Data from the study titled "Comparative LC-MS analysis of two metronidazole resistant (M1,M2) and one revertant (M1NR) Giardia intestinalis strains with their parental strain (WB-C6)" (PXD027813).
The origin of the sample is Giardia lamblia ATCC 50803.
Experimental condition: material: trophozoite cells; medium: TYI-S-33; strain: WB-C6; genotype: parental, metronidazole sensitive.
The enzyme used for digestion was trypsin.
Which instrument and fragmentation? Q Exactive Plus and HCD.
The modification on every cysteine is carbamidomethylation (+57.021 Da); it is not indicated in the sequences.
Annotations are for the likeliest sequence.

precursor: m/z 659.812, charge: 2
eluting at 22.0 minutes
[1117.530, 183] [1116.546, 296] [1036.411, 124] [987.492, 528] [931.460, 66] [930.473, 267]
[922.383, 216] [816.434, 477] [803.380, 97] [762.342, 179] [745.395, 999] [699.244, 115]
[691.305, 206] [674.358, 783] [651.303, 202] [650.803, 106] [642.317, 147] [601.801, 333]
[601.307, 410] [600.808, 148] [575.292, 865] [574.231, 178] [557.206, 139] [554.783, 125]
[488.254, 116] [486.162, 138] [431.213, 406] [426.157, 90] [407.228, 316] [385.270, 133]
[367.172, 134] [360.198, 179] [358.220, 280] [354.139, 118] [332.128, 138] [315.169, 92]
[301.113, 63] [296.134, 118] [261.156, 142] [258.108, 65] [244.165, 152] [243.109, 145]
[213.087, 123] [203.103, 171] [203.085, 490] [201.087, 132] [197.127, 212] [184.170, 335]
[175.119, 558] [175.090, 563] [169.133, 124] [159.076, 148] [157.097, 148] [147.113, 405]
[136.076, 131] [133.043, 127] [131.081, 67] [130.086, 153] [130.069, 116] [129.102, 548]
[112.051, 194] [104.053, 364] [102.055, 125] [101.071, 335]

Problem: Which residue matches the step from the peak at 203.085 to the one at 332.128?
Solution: Gap of 129.043 observed, consistent with residue mass 129.043 for glutamate (E).

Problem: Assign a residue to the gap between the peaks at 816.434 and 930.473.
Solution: The observed gap, 114.039, agrees with the residue mass of asparagine (N), 114.043.

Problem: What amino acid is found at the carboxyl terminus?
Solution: Arginine (R)

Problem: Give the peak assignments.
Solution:
101.071 imm. Q
102.055 imm. E
104.053 imm. M
175.090 a2
175.119 y1
201.087 internal-AE
203.085 b2
243.109 internal-GNA
258.108 internal-AEG
301.113 internal-EGN
315.169 internal-VSQ
332.128 b3
360.198 y3
486.162 b5-17
488.254 y4
557.206 b6-17
574.231 b6
575.292 y5
650.803 precursor-18^2
651.303 precursor-17^2
674.358 y6
745.395 y7
816.434 y8
930.473 y9
987.492 y10
1116.546 y11

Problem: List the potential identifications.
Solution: MAEGNAAVSQANR 0.99

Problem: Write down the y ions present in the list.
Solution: y1, y3, y4, y5, y6, y7, y8, y9, y10 and y11.

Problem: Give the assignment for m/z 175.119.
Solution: The peak at m/z 175.119 comes from y1, that is, the last residue (R), charge 1+.

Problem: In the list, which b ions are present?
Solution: b2, b3 and b6.